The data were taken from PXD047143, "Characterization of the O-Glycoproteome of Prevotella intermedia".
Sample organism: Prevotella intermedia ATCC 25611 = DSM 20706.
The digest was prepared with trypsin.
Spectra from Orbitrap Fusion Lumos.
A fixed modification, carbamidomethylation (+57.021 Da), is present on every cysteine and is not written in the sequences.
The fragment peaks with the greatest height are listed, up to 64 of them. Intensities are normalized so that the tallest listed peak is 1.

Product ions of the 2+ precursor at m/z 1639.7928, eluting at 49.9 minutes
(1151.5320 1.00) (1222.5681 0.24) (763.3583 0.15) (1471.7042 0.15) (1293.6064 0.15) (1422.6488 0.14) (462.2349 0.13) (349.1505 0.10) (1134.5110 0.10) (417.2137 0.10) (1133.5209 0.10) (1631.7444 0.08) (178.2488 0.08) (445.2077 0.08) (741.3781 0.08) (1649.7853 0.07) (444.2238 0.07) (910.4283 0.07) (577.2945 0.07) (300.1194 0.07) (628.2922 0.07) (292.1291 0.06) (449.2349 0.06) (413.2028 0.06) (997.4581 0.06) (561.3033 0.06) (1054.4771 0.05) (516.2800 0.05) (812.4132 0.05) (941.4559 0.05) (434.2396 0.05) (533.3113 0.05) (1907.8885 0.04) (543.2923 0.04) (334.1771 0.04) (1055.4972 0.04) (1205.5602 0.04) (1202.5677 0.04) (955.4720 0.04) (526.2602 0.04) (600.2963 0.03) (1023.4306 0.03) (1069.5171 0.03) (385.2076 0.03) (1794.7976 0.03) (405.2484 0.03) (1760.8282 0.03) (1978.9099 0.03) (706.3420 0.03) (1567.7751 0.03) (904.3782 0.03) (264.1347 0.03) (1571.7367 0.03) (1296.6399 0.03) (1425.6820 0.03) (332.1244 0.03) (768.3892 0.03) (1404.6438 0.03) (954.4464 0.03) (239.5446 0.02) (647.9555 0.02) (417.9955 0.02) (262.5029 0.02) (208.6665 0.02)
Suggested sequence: QYGLVPSDISGALAEQNIEAAPGSFGEQSNTK
Match confidence: 99%
Mods: none | Molecular formula: C141H220N38O52 | Precursor mass error: -0.9 ppm | Bonds covered: 16 of 31 | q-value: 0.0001 | Measured neutral mass: 3277.571 Da | Order not shown by the fragments: Q1-Y2, P6-Q16, N17-I18, S29-K32
Ion assignments: 264.1347 is a2 | 292.1291 is b2 | 300.1194 is int(PSD) | 332.1244 is b3-17 | 334.1771 is int(YGL) | 349.1505 is b3 | 385.2076 is int(ALAE) | 413.2028 is int(PSDI) | 434.2396 is a4 | 444.2238 is b4-18 | 445.2077 is b4-17 | 449.2349 is y4 | 462.2349 is b4 | 533.3113 is a5 | 543.2923 is b5-18 | 561.3033 is b5 | 577.2945 is y5 | 706.3420 is y6 | 763.3583 is y7 | 910.4283 is y8 | 997.4581 is y9 | 1054.4771 is y10 | 1133.5209 is y11-18 | 1134.5110 is y11-17 | 1151.5320 is y11 | 1222.5681 is y12 | 1293.6064 is y13 | 1404.6438 is y14-18 | 1422.6488 is y14 | 1649.7853 is y16